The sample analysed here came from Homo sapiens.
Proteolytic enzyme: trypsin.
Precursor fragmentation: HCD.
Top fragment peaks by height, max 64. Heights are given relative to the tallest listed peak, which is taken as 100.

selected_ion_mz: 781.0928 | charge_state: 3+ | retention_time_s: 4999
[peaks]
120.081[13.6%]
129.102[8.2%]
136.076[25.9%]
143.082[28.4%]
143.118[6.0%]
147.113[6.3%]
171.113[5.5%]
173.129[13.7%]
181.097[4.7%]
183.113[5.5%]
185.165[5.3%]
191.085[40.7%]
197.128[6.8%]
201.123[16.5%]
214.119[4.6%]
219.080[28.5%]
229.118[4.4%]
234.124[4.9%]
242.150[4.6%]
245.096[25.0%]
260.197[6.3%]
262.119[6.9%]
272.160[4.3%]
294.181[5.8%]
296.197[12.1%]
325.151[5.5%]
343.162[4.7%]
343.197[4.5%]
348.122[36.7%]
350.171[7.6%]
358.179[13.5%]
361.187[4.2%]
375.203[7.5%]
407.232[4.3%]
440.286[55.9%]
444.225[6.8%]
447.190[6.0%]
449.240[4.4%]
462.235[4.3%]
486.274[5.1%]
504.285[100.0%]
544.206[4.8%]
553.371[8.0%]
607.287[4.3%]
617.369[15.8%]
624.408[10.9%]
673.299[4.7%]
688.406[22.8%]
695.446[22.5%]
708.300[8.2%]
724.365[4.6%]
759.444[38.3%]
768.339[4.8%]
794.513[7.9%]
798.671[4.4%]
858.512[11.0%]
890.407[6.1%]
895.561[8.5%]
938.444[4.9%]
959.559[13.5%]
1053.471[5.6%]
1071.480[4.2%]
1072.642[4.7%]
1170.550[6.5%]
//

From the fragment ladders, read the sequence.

Precursor m/z 781.0928, charge 3+, neutral mass 2340.257 Da.

y series | from C-terminus | start H2O + H+ (19.018):
y1 147.113: +128.095 = K
y2 260.197: +113.084 = L/I
y3 407.232: +147.035 = M(+15.99)
y4 504.285: +97.053 = P
y5 617.369: +113.084 = L/I
y6 688.406: +71.037 = A
y7 759.444: +71.038 = A
y8 858.512: +99.068 = V
y9 959.559: +101.047 = T
y10 1072.642: +113.083 = L/I
The gap from the last y ion to the whole peptide (MH+) is 1268.62, which corresponds to a gap that this step does not resolve

The b ions, taken from the N-terminus, build up from a proton (1.007):
b2 219.080: +218.073 = perhaps A + M(+15.99), or M + S (order unknown)
b3 348.122: +129.042 = E
b4 447.190: +99.068 = V
b6 708.300: +261.110 = perhaps F + N (order unknown)
b? 1071.480: +363.180 = a gap that this step does not resolve
b? 1170.550: +99.070 = V

Given the precursor mass, the b ion at 1170.550 and the y ion at 1072.642 break bonds that are 99.08 apart: V

So far the sequence reads [218.073]EV[261.110][363.180]VVLTVAALPM(ox)LK, with masses in place of the unread parts. Each L may be isoleucine.

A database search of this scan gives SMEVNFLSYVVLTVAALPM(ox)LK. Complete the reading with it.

The gap of 218.073 is SM, calculated 218.073.
The gap of 261.110 is NF, calculated 261.111.
The gap of 363.180 is LSY, calculated 363.179.
Calculated mass 2340.247 Da; observed 2340.257 Da.

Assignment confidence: 99%
Peak identities:
mz,ion
147.113,y1
260.197,y2
407.232,y3
504.285,y4
617.369,y5
688.406,y6
759.444,y7
858.512,y8
959.559,y9
1072.642,y10
219.080,b2
348.122,b3
447.190,b4
708.300,b6
1071.480,b9
1170.550,b10
129.102,y1-H2O
440.286,y4-CH4SO
486.274,y4-H2O
553.371,y5-CH4SO
624.408,y6-CH4SO
695.446,y7-CH4SO
794.513,y8-CH4SO
895.561,y9-CH4SO
544.206,b5-NH3
890.407,b8-H2O
1053.471,b9-H2O
191.085,a2
143.082,internal AA
143.118,internal VA-CO
171.113,internal VA
173.129,internal LS-CO
183.113,internal LS-H2O
201.123,internal LS
214.119,internal VN
229.118,internal EV
234.124,internal NF-CO
242.150,internal VAA
245.096,internal PM(ox)
262.119,internal NF
272.160,internal TVA
325.151,internal EVN-H2O
343.162,internal EVN
343.197,internal TVAA
350.171,internal SYV
358.179,internal LPM(ox)
361.187,internal VNF
375.203,internal NFL
449.240,internal SYVV
462.235,internal NFLS
120.081,imm F
136.076,imm Y